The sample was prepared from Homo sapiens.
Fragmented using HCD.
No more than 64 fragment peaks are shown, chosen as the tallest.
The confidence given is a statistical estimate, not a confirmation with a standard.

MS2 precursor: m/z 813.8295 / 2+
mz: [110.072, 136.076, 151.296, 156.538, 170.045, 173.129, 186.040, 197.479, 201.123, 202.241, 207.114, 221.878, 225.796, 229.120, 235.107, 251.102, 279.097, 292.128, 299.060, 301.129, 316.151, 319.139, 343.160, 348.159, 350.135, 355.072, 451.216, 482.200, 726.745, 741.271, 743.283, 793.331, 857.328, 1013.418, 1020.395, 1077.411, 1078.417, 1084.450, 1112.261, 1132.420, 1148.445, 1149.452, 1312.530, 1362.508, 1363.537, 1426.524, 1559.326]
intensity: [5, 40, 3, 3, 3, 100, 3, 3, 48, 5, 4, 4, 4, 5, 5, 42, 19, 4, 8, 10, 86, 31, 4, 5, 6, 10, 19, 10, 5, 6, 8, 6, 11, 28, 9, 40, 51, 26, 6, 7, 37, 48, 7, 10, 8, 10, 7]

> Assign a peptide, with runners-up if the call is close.
SLDYAGYNNM(ox)YHY
Confidence in the match: near certain

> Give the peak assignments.
* 173.129 = a2
* 316.151 = b3
* 1078.417 = y8 isotope
* 1149.452 = y9 isotope
* 201.123 = b2
* 251.102 = int DY-CO
* 136.076 = Y immonium
* 1077.411 = y8
* 1148.445 = y9
* 319.139 = y2
* 1013.418 = y8-CH4SO
* 1084.450 = y9-CH4SO
* 279.097 = int DY
* 857.328 = y6
* 301.129 = y2-H2O
* 482.200 = y3
* 1426.524 = y11
* 1020.395 = y7
* 743.283 = y5
* 350.135 = int DYA
* 793.331 = y6-CH4SO
* 110.072 = H immonium
* 229.120 = int LD
* 235.107 = int YA
* 292.128 = int YAG
* 207.114 = int YA-CO

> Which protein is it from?
Noelin (OLFM1, Q99784), residues 335 to 347.

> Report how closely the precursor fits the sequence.
The expected m/z is 813.8301, making the error -0.7 ppm.

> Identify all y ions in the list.
y2, y3, y5, y6, y7, y8, y9 and y11.